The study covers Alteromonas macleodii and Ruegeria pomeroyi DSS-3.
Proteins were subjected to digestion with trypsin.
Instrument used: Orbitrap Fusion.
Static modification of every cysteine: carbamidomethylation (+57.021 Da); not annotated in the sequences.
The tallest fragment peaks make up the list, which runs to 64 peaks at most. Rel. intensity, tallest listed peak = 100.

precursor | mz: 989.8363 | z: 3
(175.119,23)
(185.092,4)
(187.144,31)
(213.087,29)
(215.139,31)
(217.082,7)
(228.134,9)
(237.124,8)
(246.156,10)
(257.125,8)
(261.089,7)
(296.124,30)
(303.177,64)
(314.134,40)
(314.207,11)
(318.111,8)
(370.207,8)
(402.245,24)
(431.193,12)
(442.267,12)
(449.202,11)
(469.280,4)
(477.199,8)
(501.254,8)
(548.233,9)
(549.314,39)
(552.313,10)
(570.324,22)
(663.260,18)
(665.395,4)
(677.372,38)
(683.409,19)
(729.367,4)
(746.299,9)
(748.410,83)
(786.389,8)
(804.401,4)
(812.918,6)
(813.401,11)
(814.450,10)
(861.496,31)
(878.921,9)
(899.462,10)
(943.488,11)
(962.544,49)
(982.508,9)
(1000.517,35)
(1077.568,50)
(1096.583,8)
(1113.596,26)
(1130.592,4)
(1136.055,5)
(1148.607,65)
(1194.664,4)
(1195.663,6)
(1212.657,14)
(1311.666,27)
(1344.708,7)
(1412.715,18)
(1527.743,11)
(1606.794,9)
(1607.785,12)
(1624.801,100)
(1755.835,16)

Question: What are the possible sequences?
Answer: TLVQGAIMEGLVMPDTYADTLAQFVGAR (prob. 99%)

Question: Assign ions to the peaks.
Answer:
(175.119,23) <y1>
(185.092,4) <internal PD-CO>
(187.144,31) <a2>
(213.087,29) <internal PD>
(215.139,31) <b2>
(217.082,7) <internal DT>
(228.134,9) <internal VQ>
(237.124,8) <unknown>
(246.156,10) <y2>
(257.125,8) <internal QGA>
(261.089,7) <internal ME>
(296.124,30) <internal PDT-H2O>
(303.177,64) <y3>
(314.134,40) <internal PDT>
(314.207,11) <b3>
(318.111,8) <internal MEG>
(370.207,8) <internal QGAI>
(402.245,24) <y4>
(431.193,12) <internal IMEG>
(442.267,12) <b4>
(449.202,11) <unknown>
(469.280,4) <unknown>
(477.199,8) <internal PDTY>
(501.254,8) <unknown>
(548.233,9) <internal PDTYA>
(549.314,39) <y5>
(552.313,10) <b6-H2O>
(570.324,22) <b6>
(663.260,18) <internal PDTYAD>
(665.395,4) <b7-H2O>
(677.372,38) <y6>
(683.409,19) <b7>
(729.367,4) <unknown>
(746.299,9) <unknown>
(748.410,83) <y7>
(786.389,8) <unknown>
(804.401,4) <unknown>
(812.918,6) <unknown>
(813.401,11) <unknown>
(814.450,10) <b8>
(861.496,31) <y8>
(878.921,9) <unknown>
(899.462,10) <unknown>
(943.488,11) <b9>
(962.544,49) <y9>
(982.508,9) <b10-H2O>
(1000.517,35) <b10>
(1077.568,50) <y10>
(1096.583,8) <unknown>
(1113.596,26) <b11>
(1130.592,4) <y11-H2O>
(1136.055,5) <unknown>
(1148.607,65) <y11>
(1194.664,4) <b12-H2O>
(1195.663,6) <b12-H2O iso1>
(1212.657,14) <b12>
(1311.666,27) <y12>
(1344.708,7) <unknown>
(1412.715,18) <y13>
(1527.743,11) <y14>
(1606.794,9) <y15-H2O>
(1607.785,12) <y15-H2O iso1>
(1624.801,100) <y15>
(1755.835,16) <y16>